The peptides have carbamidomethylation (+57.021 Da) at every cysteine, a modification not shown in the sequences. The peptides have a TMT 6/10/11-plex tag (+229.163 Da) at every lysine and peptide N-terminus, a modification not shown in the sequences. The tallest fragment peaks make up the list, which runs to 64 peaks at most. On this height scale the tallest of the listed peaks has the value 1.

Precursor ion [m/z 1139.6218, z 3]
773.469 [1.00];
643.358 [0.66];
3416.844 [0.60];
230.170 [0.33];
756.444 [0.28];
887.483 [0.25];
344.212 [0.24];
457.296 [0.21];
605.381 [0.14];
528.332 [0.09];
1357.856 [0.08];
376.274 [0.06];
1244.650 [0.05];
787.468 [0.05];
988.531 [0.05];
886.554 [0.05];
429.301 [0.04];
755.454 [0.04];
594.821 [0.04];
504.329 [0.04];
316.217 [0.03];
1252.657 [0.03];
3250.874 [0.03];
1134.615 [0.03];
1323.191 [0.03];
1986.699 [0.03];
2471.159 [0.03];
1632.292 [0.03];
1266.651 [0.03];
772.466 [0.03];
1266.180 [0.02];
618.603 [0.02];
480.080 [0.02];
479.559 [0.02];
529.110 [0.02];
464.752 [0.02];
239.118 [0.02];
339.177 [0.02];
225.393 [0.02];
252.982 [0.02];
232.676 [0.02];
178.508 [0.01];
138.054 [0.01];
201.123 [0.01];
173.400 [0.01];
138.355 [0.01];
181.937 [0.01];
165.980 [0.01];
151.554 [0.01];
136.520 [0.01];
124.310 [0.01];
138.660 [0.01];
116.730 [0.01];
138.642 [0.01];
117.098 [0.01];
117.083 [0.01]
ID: NIADLMTQAGVEELESENKIPATQK
Estimated confidence: 99%
Modified residues: only the fixed ones
Formula: C139[13C]12H253N34[15N]3O49S
Precursor error: -1.2 ppm
Share of listed intensity explained: 86%
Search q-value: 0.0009
Measured neutral mass: 3415.844 Da
Order taken from the database: Q8-G10, V11-E15, S16-E17, N18-K19, P21-A22
Ions assigned:
376.274  y1
504.329  y2
605.381  y3
773.469  y5
886.554  y6
1357.856  y8
787.468  y10^2
344.212  b1
457.296  b2
528.332  b3
643.358  b4
756.444  b5
887.483  b6
988.531  b7
1244.650  b10
755.454  y5-H2O
316.217  a1
429.301  a2
3416.844  p
230.170  tag ion

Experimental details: The sample was prepared from Homo sapiens. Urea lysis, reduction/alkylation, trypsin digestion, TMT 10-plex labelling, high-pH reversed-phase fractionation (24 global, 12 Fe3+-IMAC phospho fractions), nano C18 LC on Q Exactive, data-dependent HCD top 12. Recorded for this sample: strain: hiPSC-derived retinal pigment epithelium (from IMR-90 fibroblast iPSCs); material: cells. The digestion used trypsin. The experiment used Q Exactive as its mass spectrometer. Note that fragments of known charge are reported as if singly charged.